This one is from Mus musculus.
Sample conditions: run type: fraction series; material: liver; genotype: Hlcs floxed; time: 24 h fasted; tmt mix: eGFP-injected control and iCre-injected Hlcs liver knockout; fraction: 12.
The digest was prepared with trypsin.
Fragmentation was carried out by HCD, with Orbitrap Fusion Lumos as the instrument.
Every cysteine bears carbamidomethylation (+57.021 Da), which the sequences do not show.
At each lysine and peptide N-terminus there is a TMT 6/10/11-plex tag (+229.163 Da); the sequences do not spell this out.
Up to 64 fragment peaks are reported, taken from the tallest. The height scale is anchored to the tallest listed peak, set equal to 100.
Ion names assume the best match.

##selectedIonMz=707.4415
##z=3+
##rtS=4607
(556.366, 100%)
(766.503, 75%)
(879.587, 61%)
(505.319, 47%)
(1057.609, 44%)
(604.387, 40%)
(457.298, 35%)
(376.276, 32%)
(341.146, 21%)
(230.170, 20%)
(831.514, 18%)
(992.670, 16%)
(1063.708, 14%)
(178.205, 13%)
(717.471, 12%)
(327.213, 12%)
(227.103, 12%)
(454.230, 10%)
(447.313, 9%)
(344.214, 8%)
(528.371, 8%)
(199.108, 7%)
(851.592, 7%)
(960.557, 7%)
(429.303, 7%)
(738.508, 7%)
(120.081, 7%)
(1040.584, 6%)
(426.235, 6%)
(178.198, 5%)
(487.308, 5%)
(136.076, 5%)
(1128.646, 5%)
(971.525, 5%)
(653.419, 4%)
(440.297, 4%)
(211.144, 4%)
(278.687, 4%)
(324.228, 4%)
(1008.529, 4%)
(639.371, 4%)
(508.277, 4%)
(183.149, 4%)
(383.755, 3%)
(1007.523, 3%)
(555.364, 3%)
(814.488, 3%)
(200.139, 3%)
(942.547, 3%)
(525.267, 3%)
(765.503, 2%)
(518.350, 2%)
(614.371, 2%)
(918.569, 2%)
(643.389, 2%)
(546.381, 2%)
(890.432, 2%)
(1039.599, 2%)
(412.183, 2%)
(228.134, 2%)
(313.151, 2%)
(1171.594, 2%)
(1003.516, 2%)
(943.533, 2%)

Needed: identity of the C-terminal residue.
Lysine, symbol K.

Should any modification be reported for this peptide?
No, none to report.

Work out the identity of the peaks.
y1 +K (376.276); y2 +E (505.319); y3 +V (604.387); y4 +L (717.471); y5 +N (831.514); y6 +E (960.557); y7 +P (1057.609); y8 +A (1128.646); b1 +N (344.214); b2 +L (457.298); b3 +V (556.366); b4 +P (653.419); b5 +L (766.503); b6 +L (879.587); b7 +L (992.670); b8 +A (1063.708); y2-H2O (487.308); y5-NH3 (814.488); y6-H2O (942.547); y6-NH3 (943.533); y7-H2O (1039.599); y7-NH3 (1040.584); a2 (429.303); a3 (528.371); a5 (738.508); a6 (851.592); internal PL-CO (183.149); internal PE-CO (199.108); internal NL-CO (200.139); internal PL (211.144); internal PE (227.103); internal NL (228.134); internal PLL (324.228); internal PEN (341.146); internal APEN (412.183); internal PENL (454.230); intact tag (230.170)

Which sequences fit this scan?
NLVPLLLAPENLVEK, almost certain, 99%

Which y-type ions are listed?
y1, y2, y3, y4, y5, y6, y7 and y8.

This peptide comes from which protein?
Atlastin-2 (Atl2, Q6PA06), residues 326 to 340.